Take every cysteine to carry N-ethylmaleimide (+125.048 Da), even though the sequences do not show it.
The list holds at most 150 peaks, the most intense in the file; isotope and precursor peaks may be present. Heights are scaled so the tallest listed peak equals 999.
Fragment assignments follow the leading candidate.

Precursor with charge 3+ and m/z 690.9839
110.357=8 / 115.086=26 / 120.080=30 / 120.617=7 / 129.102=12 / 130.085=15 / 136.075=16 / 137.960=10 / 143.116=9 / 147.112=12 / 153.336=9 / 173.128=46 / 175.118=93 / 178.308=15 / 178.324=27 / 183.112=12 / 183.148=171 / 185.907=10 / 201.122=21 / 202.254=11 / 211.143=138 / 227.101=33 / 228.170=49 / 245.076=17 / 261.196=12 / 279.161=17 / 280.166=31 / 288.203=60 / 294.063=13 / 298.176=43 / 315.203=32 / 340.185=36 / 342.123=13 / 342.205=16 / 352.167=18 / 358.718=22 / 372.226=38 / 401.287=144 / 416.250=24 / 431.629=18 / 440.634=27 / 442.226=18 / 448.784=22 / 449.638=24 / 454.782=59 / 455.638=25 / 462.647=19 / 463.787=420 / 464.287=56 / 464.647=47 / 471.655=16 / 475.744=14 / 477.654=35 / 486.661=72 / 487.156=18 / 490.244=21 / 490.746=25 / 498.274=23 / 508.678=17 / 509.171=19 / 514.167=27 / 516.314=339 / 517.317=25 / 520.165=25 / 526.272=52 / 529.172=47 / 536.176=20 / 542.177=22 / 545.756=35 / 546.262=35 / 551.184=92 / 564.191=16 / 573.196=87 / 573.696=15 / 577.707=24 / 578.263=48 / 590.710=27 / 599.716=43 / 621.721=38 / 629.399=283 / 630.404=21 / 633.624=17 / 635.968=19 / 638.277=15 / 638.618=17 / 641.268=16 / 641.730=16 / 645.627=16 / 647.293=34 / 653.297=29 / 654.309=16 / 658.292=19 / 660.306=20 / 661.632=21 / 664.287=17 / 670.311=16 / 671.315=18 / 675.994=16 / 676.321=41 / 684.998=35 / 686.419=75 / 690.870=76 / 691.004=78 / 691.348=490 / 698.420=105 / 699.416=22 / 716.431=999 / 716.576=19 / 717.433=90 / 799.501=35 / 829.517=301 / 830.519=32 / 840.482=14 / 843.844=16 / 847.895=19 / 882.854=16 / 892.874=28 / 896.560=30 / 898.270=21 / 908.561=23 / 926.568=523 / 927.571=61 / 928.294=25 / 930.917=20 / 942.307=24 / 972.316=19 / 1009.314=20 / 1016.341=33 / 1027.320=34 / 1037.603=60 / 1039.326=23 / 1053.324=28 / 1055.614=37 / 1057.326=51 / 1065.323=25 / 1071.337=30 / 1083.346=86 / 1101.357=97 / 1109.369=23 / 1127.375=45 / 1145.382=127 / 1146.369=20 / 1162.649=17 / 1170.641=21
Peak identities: 175.118 y1, 288.203 y2, 401.287 y3, 516.314 y4, 629.399 y5, 315.203 y5 2+, 716.431 y6, 358.718 y6 2+, 829.517 y7, 926.568 y8, 463.787 y8 2+, 1055.614 y9, 211.143 b2, 298.176 b3, 1016.341 b10, 1145.382 b11, 698.420 y6-H2O, 908.561 y8-H2O, 454.782 y8-H2O 2+, 1037.603 y9-H2O, 280.166 b3-H2O, 1127.375 b11-H2O, 183.148 a2, 173.128 internal LS-CO, 183.112 internal LS-H2O, 201.122 internal LS, 227.101 internal EP, 340.185 internal EPL, 342.205 internal LDL, 464.287 y8 2+ isotope, 517.317 y4 isotope, 630.404 y5 isotope, 717.433 y6 isotope, 830.519 y7 isotope, 927.571 y8 isotope
Candidate sequences: {"LPSTSTSSSDEPLSLDLLR with an iron(III) ion in place of three protons (+52.911 Da); the site is not settled": 0.90}
From protein: BY PROTMAP: gi|472581425|gb|EMS19164.1| COBW domain containing protein 2 [Rhodosporidium toruloides NP11] gi|647395387|emb|CDR36760.1| RHTO0S02e06502g1_1 [Rhodosporidium toruloides] (FGENESH: predicted gene_8.292, A0A0K3CN17); Neutral mass: 2069.930 Da

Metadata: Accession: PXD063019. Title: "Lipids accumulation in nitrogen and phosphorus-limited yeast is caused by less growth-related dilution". The study's record names Yarrowia lipolytica and Rhodotorula toruloides. Sample conditions: strain: IFO0880; material: cells; method: label-free data-dependent acquisition, Orbitrap Fusion Lumos. The protein sample was treated with trypsin for digestion. Ions fragmented via HCD.